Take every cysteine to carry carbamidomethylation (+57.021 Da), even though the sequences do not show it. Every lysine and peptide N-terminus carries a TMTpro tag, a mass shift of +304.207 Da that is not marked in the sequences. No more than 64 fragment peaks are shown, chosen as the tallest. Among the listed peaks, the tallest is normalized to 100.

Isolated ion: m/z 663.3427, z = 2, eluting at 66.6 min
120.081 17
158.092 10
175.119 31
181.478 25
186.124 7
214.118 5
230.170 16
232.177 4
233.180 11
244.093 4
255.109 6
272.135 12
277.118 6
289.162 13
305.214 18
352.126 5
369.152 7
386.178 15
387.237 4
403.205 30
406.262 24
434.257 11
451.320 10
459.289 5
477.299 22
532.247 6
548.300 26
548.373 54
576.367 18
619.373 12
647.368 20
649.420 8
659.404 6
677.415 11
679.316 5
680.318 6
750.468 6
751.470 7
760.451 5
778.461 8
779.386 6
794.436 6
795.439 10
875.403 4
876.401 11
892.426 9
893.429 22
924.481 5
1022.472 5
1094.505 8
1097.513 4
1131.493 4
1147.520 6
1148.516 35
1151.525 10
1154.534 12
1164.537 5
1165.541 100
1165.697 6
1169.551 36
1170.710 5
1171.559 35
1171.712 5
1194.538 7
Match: ENVFENNR
Estimated confidence: secure
Also possible: none found
Mods: only the fixed ones
Mass error: +0.9 ppm
Bond coverage: 7 of 7
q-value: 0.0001
Neutral mass: 1324.671 Da
Marked peaks: 120.08 imm(F), 158.09 y1-NH3, 175.12 y1, 272.14 y2-NH3, 289.16 y2, 305.21 tag ion, 386.18 y3-NH3, 403.21 y3, 406.26 a1, 434.26 b1, 532.25 y4, 548.30 b2, 619.37 a3, 647.37 b3, 679.32 y5, 794.44 b4, 875.40 y7-NH3, 892.43 y7

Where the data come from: Species listed for the study: Homo sapiens and Mus musculus. Conditions of this sample: run type: fraction series; material: hippocampus; tmt channels: wild type and Crbn knockout mice (4 each); fraction: 14. Protease for the digest: trypsin. Mass spectrometer Orbitrap Eclipse, fragmentation HCD.